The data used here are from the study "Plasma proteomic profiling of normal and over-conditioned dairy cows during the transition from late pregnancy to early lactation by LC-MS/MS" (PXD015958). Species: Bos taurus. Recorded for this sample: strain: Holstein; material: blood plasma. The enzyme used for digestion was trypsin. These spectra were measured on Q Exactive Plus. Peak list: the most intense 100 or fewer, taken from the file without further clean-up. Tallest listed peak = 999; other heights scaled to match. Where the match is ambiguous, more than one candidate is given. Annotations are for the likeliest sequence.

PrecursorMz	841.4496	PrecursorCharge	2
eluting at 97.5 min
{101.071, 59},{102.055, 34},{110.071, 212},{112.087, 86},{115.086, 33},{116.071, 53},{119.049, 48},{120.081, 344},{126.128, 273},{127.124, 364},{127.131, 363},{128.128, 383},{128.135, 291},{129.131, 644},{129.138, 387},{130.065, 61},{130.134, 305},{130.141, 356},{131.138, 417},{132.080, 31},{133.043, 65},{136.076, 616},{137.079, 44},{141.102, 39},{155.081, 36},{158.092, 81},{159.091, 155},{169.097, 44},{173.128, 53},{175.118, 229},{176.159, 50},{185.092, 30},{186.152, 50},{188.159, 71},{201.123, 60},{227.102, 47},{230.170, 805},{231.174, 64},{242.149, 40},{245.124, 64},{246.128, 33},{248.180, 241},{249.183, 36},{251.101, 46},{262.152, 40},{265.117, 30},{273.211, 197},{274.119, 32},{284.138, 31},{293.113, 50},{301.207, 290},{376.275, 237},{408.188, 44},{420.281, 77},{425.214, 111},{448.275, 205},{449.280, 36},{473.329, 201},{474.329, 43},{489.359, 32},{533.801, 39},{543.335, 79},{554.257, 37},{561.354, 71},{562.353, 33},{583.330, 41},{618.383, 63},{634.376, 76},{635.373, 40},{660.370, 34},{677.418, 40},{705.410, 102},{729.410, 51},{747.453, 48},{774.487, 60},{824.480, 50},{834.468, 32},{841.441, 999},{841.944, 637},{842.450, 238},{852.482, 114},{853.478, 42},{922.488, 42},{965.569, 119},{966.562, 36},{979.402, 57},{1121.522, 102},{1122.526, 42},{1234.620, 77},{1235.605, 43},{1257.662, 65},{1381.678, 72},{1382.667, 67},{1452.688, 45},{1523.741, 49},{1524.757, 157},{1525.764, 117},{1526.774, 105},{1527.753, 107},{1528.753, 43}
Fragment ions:
- y1, 175.118
- y2, 262.152
- y3, 425.214
- y4, 554.257
- y9, 1121.522
- y10, 1234.620
- y11, 1381.678
- b1, 301.207
- b2, 448.275
- b3, 561.354
- b4, 618.383
- b5, 705.410
- b6, 852.482
- b7, 965.569
- b9, 1257.662
- y1-NH3, 158.092
- y2-NH3, 245.124
- y3-NH3, 408.188
- b6-H2O, 834.468
- a1, 273.211
- a2, 420.281
- a5, 677.418
- precursor++, 841.441
- int YS, 251.101
- int YE-CO, 265.117
- int YE, 293.113
- imm. E, 102.055
- imm. R-NH3, 112.087
- imm. F, 120.081
- imm. Y, 136.076
- tag ion, 230.170
- reporter ion, 126.128
- reporter ion, 127.124
- reporter ion, 127.131
- reporter ion, 128.128
- reporter ion, 128.135
- reporter ion, 129.131
- reporter ion, 129.138
- reporter ion, 130.134
- reporter ion, 130.141
- reporter ion, 131.138
- imm. Y isotope, 137.079
- tag ion isotope, 231.174
- b2 isotope, 449.280
- b3 isotope, 562.353
- precursor++ isotope, 841.944
- precursor++ 2nd isotope, 842.450
- b6 isotope, 853.478
- y9 isotope, 1122.526
Sequence: (tmt)-AFLGSFLYEYSR
Est. probability: 90%
Mods: a TMT 6/10/11-plex tag on the N-terminus
Calculated monoisotopic mass: 1680.8714 Da
Backbone bonds with an ion: 11 of 11
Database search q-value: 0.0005
Source protein: Albumin (ALB, P02769)
Residues: 348-359
Protein's organism: Bos taurus
Specificity: one end was not made by the enzyme
Order taken from the database: none